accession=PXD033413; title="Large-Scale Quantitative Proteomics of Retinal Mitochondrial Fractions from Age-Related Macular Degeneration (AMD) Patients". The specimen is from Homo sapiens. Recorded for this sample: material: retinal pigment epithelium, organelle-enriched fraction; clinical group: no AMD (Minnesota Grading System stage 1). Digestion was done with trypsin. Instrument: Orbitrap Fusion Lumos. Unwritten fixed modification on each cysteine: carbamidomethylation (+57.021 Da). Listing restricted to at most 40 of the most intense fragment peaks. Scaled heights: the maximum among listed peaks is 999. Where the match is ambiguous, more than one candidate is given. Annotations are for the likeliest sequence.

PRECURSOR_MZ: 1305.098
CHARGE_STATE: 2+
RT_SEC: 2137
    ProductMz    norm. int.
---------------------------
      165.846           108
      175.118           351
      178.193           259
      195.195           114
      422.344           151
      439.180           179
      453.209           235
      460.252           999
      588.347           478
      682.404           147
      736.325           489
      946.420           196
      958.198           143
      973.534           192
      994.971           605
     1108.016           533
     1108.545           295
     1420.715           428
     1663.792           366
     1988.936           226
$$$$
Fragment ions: 175.118: y1 +R | 460.252: y4 +PST | 588.347: y5 +K | 973.534: y9 | 1420.715: y14 | 1663.792: y16 +QD | 1988.936: y19 +PDI | 994.971: y19++ | 1108.016: y21++ +PE | 946.420: b9 | 439.180: int PEPD
Top hit: GYSSPEPDIQDSSGSEAQSVKPSTR 0.90
Chemical formula: C107H169N31O45; Calculated mass: 2608.1889 Da; Intensity explained: 70%; Protein: Oxysterol-binding protein-related protein 8 (OSBPL8, Q9BZF1); Protein's organism: Homo sapiens; Observed mass: 2608.181 Da; Order not fixed by the main ion series: G1-S4, P5-E6, P7-I9, Q10-D11, S12-E16, A17-V20, P22-T24